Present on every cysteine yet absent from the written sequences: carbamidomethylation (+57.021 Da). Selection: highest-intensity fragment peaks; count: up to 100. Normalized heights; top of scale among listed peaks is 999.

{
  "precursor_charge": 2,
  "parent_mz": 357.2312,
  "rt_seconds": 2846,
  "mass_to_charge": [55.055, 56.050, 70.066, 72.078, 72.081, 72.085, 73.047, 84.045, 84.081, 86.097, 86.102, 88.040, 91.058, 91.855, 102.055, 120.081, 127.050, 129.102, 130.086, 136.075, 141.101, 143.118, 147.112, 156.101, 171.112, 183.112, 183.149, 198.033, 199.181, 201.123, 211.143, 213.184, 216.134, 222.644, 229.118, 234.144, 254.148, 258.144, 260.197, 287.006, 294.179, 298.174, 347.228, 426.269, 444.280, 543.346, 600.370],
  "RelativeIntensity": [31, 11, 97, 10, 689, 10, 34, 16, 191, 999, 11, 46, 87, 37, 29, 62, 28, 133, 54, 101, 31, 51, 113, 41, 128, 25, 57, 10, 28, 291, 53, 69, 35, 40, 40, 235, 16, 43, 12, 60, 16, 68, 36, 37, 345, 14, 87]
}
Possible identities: {"LGVPLSK": 0.99}
Modifications: none
Calculated mass: 712.4483 Da
Precursor mass error: -0.7 ppm
Intensity explained: 81%
Cleavages seen: 6 of 6
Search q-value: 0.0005
Precursor neutral mass: 712.448 Da
Interpreted peaks:
imm(P)	70.066
imm(V)	72.081
imm(K-NH3)	84.081
imm(L/I)	86.097
y1-H2O	129.102
y1-NH3	130.086
a2	143.118
y1	147.112
b2	171.112
int. LS-H2O	183.112
int. PL-CO	183.149
int. LS	201.123
int. PL	211.143
y2-H2O	216.134
y4++	222.644
y2	234.144
int. GVP	254.148
int. PLS	298.174
y3	347.228
y4-H2O	426.269
y4	444.280
y5	543.346
y6	600.370

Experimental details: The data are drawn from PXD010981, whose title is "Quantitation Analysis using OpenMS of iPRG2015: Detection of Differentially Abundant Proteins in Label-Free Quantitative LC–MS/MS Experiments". Material from Saccharomyces cerevisiae was analysed. Recorded for this sample: strain: S288c (ATCC 204508); material: tryptic digest of whole cells with spiked-in protein digests; spike-in mixture: sample 1. Protein cleavage by trypsin. Fragmentation was carried out by HCD, with Q Exactive as the instrument.